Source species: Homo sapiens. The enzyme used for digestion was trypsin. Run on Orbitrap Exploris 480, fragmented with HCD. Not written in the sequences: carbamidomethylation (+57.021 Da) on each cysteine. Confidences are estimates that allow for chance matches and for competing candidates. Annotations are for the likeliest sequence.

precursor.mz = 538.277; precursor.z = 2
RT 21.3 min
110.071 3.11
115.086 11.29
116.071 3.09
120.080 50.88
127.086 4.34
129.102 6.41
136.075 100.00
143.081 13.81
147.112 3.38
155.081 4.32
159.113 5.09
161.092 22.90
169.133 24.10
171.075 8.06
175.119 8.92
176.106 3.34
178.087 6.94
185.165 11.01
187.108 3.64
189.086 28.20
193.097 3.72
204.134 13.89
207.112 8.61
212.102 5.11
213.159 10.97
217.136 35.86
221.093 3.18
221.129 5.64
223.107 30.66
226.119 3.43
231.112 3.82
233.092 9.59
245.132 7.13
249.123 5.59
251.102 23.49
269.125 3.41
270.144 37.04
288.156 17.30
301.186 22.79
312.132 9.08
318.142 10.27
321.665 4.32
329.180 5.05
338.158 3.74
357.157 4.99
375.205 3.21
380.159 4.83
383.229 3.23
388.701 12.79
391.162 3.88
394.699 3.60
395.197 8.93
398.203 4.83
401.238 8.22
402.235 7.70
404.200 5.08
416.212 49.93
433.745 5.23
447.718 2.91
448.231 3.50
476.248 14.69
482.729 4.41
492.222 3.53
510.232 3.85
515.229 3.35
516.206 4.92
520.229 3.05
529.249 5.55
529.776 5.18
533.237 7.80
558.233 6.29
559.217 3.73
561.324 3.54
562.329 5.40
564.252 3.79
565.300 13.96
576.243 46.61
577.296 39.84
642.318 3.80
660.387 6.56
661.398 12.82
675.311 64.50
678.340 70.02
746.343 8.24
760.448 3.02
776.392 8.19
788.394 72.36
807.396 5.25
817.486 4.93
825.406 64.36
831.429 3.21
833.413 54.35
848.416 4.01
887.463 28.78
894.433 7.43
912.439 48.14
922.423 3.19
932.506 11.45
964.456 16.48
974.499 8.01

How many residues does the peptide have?
10 amino acid residues.

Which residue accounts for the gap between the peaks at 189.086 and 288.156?
The residue mass of valine (V) is 99.068, which matches the gap of 99.070.

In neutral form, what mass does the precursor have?
1074.539 Da, calculated as (m/z − 1.00728) × 2.

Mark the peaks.
- 147.112: y1
- 204.134: y2
- 416.212: y4
- 576.243: y5
- 675.311: y6
- 338.158: y6^2
- 788.394: y7
- 394.699: y7^2
- 887.463: y8
- 974.499: y9
- 189.086: b2
- 288.156: b3
- 401.238: b4
- 129.102: y1-H2O
- 187.108: y2-NH3
- 398.203: y4-H2O
- 558.233: y5-H2O
- 559.217: y5-NH3
- 171.075: b2-H2O
- 270.144: b3-H2O
- 383.229: b4-H2O
- 161.092: a2
- 357.157: int VCP

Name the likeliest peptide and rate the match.
1. TSVLVCPDGK | secure, 99%

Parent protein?
Isocitrate dehydrogenase [NADP], mitochondrial (IDH2, P48735), residues 331 to 340 (shared; other genes: 1).